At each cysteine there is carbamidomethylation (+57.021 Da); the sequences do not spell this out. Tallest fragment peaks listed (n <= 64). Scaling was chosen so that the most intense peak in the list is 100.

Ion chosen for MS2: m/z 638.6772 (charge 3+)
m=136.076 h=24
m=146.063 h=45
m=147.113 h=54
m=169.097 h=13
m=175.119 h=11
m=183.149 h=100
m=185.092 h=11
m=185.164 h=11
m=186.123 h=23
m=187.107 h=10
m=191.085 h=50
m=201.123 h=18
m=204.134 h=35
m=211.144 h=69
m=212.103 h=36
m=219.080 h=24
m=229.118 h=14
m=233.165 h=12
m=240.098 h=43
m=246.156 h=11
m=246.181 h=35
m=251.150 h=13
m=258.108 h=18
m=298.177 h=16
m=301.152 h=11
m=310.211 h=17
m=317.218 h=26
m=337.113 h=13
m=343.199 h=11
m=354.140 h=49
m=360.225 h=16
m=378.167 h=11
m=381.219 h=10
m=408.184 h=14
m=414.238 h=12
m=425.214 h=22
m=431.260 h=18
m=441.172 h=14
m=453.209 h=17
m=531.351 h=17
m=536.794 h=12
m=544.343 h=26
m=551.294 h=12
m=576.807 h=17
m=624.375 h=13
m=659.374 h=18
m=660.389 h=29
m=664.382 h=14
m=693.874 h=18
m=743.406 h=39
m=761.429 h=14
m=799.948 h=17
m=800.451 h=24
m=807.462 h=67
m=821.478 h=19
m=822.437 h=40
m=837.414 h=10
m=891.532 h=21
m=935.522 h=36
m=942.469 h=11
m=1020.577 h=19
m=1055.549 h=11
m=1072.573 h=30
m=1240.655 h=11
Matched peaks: y1 +K = 147.113 | y2 +V = 246.181 | y3 +N = 360.225 | y4 +A = 431.260 | y5 +I = 544.343 | y6 +D = 659.374 | y7 +Y = 822.437 | y8 +L = 935.522 | y9 +H = 1072.573 | y9(2+) = 536.794 | y12(2+) +SNL = 693.874 | y13(2+) +V = 743.406 | y14(2+) +L = 799.948 | b2 +MS = 219.080 | y3-NH3 = 343.199 | y4-NH3 = 414.238 | y9-NH3 = 1055.549 | a2 = 191.085 | int(SPL) = 298.177 | int(VSN) = 301.152 | int(PLV) = 310.211 | int(PLVSNL) = 624.375 | imm(Y) = 136.076 | y14(2+) isotope = 800.451
Plausible peptides:
* MSPLVSNLHLYDIANVK: 99%
Calculated mass: 1913.0081 Da
Intensity explained: 38%
Organism: Glycine max
Precursor neutral mass: 1913.010 Da

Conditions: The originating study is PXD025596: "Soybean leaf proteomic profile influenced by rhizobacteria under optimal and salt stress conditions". organism=Glycine max. The sample: material: leaf; setting: growth chamber, vermiculite; time: 28 days after planting. For digestion, trypsin was used. The experiment used Q Exactive HF as its mass spectrometer.